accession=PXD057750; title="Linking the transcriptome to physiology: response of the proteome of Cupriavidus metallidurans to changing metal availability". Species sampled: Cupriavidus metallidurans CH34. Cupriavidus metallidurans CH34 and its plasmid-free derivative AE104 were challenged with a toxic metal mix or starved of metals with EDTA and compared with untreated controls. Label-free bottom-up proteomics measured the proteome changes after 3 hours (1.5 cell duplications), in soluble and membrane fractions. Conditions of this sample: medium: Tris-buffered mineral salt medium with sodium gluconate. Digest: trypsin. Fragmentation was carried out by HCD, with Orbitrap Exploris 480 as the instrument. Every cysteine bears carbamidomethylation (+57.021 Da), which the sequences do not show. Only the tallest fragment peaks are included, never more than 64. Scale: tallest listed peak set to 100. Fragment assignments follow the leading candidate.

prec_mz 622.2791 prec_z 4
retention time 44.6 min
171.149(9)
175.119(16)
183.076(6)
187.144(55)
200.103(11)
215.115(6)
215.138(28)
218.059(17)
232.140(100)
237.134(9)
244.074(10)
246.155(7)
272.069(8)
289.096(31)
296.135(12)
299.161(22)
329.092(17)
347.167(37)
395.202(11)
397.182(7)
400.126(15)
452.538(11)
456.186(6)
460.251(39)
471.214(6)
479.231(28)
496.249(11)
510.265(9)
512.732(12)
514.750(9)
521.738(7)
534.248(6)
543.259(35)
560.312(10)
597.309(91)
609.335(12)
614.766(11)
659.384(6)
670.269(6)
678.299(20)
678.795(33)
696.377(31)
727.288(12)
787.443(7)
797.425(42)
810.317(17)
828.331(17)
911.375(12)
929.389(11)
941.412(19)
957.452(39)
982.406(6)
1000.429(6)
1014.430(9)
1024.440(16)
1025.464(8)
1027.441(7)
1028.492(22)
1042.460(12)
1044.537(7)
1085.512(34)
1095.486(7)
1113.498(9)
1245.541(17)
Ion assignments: 175.119 -> y1+ | 187.144 -> a2+ | 200.103 -> internal-AQ | 215.115 -> y2-NH3+ | 215.138 -> b2+ | 218.059 -> internal-GC | 232.140 -> y2+ | 237.134 -> internal-HV | 289.096 -> internal-QC | 296.135 -> internal-GTH | 299.161 -> y5++ | 347.167 -> y3+ | 395.202 -> internal-GTHV | 397.182 -> internal-TGTH | 460.251 -> y4+ | 471.214 -> b9++ | 479.231 -> y8++ | 510.265 -> b5+ | 512.732 -> b10-H2O++ | 514.750 -> y9++ | 521.738 -> b10++ | 543.259 -> y10++ | 597.309 -> y5+ | 609.335 -> b6+ | 614.766 -> y11-NH3++ | 678.299 -> y12-H2O++ | 678.795 -> y12-NH3++ | 696.377 -> y6+ | 797.425 -> y7+ | 941.412 -> b9+ | 957.452 -> y8+ | 1028.492 -> y9+ | 1042.460 -> b10+ | 1085.512 -> y10+ | 1095.486 -> b11-H2O+ | 1113.498 -> b11+ | 1245.541 -> y11+
Top hit: LTGTHVGCDTAQCGACTVHLDGR (very high)
PTMs: only the fixed ones; Calculated monoisotopic mass: 2485.0897 Da; Intensity explained: 77%; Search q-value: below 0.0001; Organism: Cupriavidus metallidurans; Precursor neutral mass: 2485.087 Da